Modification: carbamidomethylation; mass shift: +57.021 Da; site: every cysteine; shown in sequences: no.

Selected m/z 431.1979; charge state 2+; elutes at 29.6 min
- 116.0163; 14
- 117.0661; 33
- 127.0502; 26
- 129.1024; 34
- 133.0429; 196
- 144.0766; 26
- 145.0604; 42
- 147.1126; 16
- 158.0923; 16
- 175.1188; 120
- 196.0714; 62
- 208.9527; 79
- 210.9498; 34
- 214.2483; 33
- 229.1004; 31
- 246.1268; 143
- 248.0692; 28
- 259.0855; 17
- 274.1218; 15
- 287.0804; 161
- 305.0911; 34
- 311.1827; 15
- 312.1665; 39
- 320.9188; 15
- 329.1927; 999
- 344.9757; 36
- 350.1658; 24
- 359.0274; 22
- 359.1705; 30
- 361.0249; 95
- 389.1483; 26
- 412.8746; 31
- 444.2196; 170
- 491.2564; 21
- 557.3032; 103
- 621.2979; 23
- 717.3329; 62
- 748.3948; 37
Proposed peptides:
1. GSCIDPGR, 99%
Mods: only the fixed ones | Formula: C33H56N12O13S | Monoisotopic mass: 860.3811 Da | Error: +0.2 ppm | Backbone bonds with an ion: 5 of 7 | Precursor neutral mass: 860.381 Da | Order not fixed by the main ion series: G1-S2, P6-G7
Fragment ions: 117.0661 a2 | 127.0502 b2-H2O | 133.0429 imm C(cam) | 145.0604 b2 | 158.0923 y1-NH3 | 175.1188 y1 | 246.1268 internal CI-CO | 248.0692 internal SC | 274.1218 internal CI | 287.0804 b3-H2O | 305.0911 b3 | 311.1827 y3-H2O | 312.1665 y3-NH3 | 329.1927 y3 | 350.1658 y6-H2O^2 | 359.1705 y6^2 | 389.1483 internal CID | 444.2196 y4 | 557.3032 y5 | 717.3329 y6

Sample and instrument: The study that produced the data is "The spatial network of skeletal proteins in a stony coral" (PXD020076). The sample comes from Stylophora pistillata. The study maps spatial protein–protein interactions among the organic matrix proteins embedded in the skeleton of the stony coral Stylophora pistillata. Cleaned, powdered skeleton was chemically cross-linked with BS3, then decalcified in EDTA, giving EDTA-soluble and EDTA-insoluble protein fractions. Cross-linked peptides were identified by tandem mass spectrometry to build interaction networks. The sample: material: skeleton (cleaned skeletal powder); treatment: BS3 cross-linking; extract: EDTA-soluble skeletal organic matrix. The proteins underwent trypsin digestion. Spectra from Q Exactive HF.